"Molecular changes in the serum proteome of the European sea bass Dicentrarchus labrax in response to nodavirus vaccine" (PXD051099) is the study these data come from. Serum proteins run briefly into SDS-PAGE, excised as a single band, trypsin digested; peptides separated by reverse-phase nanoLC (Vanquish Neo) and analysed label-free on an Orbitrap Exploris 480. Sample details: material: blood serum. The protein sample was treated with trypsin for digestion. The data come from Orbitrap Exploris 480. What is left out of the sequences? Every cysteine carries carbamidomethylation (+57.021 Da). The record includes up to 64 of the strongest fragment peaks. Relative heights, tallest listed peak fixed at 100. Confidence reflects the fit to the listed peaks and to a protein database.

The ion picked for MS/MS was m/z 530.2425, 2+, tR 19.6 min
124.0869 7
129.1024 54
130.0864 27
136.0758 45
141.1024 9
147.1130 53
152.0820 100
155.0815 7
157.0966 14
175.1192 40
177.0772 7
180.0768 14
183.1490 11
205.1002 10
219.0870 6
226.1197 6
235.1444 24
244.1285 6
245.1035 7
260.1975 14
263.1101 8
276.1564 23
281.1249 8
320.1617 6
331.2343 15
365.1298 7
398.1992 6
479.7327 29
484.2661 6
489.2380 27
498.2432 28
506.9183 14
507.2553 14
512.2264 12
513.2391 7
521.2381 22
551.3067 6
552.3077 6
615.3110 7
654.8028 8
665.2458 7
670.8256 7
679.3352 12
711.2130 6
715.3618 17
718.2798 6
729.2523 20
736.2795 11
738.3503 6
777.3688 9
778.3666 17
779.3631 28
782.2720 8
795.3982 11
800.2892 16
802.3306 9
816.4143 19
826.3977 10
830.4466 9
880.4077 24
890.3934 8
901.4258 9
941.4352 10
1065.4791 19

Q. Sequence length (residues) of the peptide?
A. Peptide length = 9 residues.

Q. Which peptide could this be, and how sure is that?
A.
1) [+42.0106]-HTADM[+15.9949]DALK - 0.85

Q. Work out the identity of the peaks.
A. a1 (152.0820), y1-H2O (129.1024), y1 (147.1130), y7 (779.3631), prec-CH4SO++ (498.2432), y1-NH3 (130.0864), y8 (880.4077), prec-H2O++ (521.2381), b6 (729.2523), y8-CH4SO (816.4143), y7-CH4SO (715.3618), b7 (800.2892), y3 (331.2343), b1 (180.0768), y2 (260.1975), b2 (281.1249), b7-H2O (782.2720), b6++ (365.1298)

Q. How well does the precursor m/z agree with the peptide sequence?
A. Theoretical m/z = 530.2424, thus error = +0.2 ppm.

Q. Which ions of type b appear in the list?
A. b1, b2, b6 and b7.

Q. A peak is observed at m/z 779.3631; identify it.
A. m/z 779.3631 is assigned as y7, that is, the last 7 residues (ADMDALK), charge 1+.